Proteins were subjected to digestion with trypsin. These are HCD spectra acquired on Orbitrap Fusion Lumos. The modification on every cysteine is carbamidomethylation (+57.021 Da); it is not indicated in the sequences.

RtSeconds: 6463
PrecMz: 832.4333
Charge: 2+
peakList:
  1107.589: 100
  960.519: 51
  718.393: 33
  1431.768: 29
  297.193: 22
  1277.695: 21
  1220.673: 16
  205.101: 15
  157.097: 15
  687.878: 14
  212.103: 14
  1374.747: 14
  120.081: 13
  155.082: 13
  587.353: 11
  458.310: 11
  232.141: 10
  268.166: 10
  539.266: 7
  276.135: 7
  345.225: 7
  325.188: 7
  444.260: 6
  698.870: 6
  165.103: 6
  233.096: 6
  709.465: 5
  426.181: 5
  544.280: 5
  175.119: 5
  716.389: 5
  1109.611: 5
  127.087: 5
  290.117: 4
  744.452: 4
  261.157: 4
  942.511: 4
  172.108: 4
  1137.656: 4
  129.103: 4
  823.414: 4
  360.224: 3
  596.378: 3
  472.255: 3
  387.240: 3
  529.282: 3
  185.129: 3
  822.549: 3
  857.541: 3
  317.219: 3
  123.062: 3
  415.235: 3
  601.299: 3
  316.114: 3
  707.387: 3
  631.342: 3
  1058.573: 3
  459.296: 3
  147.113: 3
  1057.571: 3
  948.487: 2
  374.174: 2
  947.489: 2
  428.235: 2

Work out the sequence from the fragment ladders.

Precursor: m/z 832.4333; charge: 2+; neutral mass: 1662.852 Da.

y ions, from the C-terminus, starting at water plus a proton (19.018):
y1 175.119: +156.101 = R
y2 232.141: +57.022 = G
y3 345.225: +113.084 = L/I
y4 458.310: +113.085 = L/I
y5 587.353: +129.043 = E
y6 718.393: +131.040 = M
y8 960.519: +242.126 = a gap that could be E + L/I, or K + N
y9 1107.589: +147.070 = F
y10 1220.673: +113.084 = L/I
y11 1277.695: +57.022 = G
y12 1374.747: +97.052 = P
y13 1431.768: +57.021 = G
How far from the last y ion to MH+? 232.09 = a gap that could be M + T

Series: b; read from: N-terminus; start: a proton (1.007):
b2 233.096: +232.089 = a gap that could be M + T
b3 290.117: +57.021 = G

These steps get as far as [232.089]GPGLF[242.126]MELLGR, leaving the gaps open. Mass does not tell L from I, so L stands for either.

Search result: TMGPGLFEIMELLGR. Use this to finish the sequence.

232.089 Da is TM, whose residues add up to 232.088.
242.126 Da is EI, whose residues add up to 242.127.
Peptide mass: 1662.847 Da (calculated).

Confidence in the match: 0.99
Peak assignments: 120.081 -> Imm-F | 127.087 -> internal GP-CO | 155.082 -> internal GP | 175.119 -> y1 | 205.101 -> a2 | 212.103 -> internal GPG | 232.141 -> y2 | 233.096 -> b2 | 268.166 -> internal PGL | 290.117 -> b3 | 325.188 -> internal GPGL | 345.225 -> y3 | 374.174 -> internal EIM | 415.235 -> internal PGLF | 426.181 -> b5-H2O | 458.310 -> y4 | 472.255 -> y8-NH3(2+) | 539.266 -> b6-H2O | 544.280 -> internal PGLFE | 587.353 -> y5 | 687.878 -> y12(2+) | 707.387 -> y13-H2O(2+) | 716.389 -> y13(2+) | 718.393 -> y6 | 942.511 -> y8-H2O | 960.519 -> y8 | 1107.589 -> y9 | 1220.673 -> y10 | 1277.695 -> y11 | 1374.747 -> y12 | 1431.768 -> y13
Looks chimeric with: TGKPLVIIAEDIEGEALATLVVNK (3+), giving 147.113 -> y1 | 261.157 -> y2 | 360.224 -> y3 | 459.296 -> y4 | 596.378 -> b6 | 709.465 -> b7 | 822.549 -> b8 | 1137.656 -> b11